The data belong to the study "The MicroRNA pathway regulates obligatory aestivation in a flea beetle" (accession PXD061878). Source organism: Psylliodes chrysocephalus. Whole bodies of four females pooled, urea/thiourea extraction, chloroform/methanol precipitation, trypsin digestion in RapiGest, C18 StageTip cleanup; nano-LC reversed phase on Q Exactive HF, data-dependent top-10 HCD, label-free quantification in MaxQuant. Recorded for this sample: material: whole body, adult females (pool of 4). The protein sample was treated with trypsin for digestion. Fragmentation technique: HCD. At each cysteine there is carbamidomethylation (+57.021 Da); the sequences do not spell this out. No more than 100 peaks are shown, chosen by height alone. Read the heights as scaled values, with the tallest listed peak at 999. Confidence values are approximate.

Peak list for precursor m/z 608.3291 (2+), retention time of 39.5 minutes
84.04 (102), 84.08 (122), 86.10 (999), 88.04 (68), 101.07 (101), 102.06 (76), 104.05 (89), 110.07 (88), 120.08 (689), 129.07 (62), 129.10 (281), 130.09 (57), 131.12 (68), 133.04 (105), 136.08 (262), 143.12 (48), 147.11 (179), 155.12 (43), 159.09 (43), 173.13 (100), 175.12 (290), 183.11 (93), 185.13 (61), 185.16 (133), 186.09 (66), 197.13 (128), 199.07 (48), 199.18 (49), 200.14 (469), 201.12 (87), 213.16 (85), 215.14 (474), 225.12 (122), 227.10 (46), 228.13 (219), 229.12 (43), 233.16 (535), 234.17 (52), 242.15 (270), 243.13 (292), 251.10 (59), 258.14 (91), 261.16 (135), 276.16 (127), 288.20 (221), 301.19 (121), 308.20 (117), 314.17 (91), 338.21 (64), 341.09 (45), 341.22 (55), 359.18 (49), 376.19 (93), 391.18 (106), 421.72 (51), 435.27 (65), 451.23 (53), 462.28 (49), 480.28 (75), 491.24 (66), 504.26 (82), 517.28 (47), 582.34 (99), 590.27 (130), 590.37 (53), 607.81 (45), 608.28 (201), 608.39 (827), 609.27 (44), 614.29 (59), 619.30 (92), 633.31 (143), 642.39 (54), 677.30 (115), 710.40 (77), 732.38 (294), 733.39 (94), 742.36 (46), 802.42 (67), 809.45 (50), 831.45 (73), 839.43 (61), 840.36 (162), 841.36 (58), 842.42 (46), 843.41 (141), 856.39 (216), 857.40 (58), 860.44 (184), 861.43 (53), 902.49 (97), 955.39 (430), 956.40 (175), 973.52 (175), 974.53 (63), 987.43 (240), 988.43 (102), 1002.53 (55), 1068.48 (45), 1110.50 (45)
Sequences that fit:
  EIIQVEIDEK - confident
Mods: none; Chemical formula: C53H90N12O20; Mass error: +3.5 ppm; Explained intensity: 33%; Bond coverage: 8 of 9; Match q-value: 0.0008; Protein: Spermidine synthase (PSYICH_LOCUS5013, A0A9P0GBG0); Protein's organism: Psylliodes chrysocephalus; Observed mass: 1214.644 Da
Matched peaks: 84.04 imm. E-H2O, 84.08 imm. K-NH3, 86.10 imm. L/I, 88.04 imm. D, 101.07 imm. Q, 102.06 a1, 129.10 y1-H2O, 130.09 y1-NH3, 147.11 y1, 215.14 a2, 225.12 b2-H2O, 243.13 b2, 258.14 y2-H2O, 276.16 y2, 338.21 b3-H2O, 341.22 int IQV, 391.18 y3, 421.72 y7-H2O^2+, 504.26 y4, 633.31 y5, 732.38 y6, 842.42 y7-H2O, 843.41 y7-NH3, 860.44 y7, 861.43 y7 isotope, 973.52 y8, 974.53 y8 isotope